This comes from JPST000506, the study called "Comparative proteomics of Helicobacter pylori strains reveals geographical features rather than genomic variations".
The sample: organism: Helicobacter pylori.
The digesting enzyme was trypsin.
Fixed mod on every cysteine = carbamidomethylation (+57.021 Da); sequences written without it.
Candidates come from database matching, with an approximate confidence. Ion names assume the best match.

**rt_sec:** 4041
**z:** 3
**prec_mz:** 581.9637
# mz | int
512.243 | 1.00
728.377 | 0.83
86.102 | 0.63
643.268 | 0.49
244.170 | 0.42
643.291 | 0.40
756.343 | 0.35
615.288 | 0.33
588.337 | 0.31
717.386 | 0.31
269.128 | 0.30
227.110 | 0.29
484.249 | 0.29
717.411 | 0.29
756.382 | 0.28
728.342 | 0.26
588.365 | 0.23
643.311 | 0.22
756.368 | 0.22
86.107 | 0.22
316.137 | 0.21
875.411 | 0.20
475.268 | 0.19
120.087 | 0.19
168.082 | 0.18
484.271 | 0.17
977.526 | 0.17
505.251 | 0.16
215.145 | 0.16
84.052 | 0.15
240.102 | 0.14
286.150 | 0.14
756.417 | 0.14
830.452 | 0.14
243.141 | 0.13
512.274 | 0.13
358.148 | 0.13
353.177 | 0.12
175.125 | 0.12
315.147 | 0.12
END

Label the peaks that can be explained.
- y(2), 244.170
- b(2)-NH3, 269.128
- b(2), 286.150
- internal PEM, 358.148
- a(4), 484.249
- internal IIEQ, 484.271
- y(4), 505.251
- b(4), 512.243
- a(5), 615.288
- b(5), 643.291
- y(6)-H2O, 728.377
- b(6), 756.368
- y(7), 875.411

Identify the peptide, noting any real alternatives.
ERPEMIIEQICTPK
Assignment confidence: almost certain, 99%

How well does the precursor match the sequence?
Against the calculated m/z of 581.9638, the error is -0.1 ppm.